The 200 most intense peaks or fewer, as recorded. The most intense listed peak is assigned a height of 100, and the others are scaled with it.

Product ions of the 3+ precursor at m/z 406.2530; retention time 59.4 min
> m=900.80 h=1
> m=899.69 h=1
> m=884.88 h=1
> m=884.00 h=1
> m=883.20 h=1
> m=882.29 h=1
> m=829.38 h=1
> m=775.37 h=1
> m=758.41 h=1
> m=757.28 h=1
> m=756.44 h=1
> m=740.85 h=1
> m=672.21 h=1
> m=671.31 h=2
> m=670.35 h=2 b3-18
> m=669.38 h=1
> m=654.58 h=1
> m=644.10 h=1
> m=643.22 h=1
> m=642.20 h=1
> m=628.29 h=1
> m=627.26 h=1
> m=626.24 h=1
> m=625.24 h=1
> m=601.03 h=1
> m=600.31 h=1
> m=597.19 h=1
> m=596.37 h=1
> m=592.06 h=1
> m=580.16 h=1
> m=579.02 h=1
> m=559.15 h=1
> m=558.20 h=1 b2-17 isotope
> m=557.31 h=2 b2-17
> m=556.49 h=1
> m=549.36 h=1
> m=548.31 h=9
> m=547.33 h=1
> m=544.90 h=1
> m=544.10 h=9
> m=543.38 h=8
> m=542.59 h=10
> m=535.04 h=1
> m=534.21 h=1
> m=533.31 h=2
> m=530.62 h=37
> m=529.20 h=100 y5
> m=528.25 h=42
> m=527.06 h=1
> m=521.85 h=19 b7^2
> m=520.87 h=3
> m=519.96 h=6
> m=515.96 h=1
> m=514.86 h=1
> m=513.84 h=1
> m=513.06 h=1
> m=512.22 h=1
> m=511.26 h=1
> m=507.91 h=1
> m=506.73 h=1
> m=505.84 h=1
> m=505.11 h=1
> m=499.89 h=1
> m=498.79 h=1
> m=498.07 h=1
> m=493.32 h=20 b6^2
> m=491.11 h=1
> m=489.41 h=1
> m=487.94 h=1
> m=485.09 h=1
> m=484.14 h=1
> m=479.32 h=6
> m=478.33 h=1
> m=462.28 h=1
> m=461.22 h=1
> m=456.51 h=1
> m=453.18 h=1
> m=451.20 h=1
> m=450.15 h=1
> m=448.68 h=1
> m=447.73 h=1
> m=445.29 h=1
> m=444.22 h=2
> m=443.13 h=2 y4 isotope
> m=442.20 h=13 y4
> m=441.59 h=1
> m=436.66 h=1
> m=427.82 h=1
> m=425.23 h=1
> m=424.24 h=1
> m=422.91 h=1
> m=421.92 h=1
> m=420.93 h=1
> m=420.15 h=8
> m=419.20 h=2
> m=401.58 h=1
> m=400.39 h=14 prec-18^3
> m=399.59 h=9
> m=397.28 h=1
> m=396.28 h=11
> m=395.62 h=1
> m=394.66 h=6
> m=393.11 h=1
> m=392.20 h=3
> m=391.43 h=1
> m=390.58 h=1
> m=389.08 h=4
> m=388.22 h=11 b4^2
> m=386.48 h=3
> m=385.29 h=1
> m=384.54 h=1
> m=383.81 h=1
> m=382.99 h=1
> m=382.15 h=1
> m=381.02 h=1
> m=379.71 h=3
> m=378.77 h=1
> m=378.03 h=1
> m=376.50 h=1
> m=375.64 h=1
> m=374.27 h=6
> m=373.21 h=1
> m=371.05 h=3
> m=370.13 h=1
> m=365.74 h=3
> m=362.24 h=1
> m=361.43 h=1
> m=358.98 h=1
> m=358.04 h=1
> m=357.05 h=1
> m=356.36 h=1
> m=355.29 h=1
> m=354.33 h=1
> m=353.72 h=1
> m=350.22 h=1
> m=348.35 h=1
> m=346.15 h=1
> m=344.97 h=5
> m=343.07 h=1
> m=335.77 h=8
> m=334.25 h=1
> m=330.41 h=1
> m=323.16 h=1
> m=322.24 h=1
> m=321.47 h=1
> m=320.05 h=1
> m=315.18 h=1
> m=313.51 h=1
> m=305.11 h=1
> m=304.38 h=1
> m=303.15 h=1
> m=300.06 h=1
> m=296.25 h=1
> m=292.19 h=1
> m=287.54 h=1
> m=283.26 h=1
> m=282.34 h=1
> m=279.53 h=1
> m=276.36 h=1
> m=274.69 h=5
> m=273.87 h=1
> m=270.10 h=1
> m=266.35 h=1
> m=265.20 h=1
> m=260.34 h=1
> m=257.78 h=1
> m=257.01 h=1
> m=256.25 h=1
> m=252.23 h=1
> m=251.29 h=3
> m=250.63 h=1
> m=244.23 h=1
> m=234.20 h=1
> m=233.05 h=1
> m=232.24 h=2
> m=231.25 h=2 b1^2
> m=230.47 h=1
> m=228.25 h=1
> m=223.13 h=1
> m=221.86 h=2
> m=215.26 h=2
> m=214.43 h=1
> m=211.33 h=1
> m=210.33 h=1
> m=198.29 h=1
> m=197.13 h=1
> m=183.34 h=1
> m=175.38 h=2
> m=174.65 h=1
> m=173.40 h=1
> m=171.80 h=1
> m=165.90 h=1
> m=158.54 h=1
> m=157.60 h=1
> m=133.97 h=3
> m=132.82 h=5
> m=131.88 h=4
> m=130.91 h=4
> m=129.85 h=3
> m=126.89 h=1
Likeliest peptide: (tmtpro)-RLNSPIGR, probability 99%
Formula: C46[13C]7H94N16[15N]2O14; Intensity explained: 36%; Cleavages seen: 5 of 7; Protein match: DNA-directed RNA polymerase II subunit RPB2 (Polr2b, Q8CFI7); Protein's organism: Mus musculus; Precursor neutral mass: 1215.737 Da

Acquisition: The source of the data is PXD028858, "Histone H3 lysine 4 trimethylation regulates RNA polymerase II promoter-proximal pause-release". The sample comes from Mus musculus. Cleaved with trypsin. MS instrument: Orbitrap Fusion Lumos | fragmentation: CID. The fragment scans are low resolution (about ±0.5 m/z).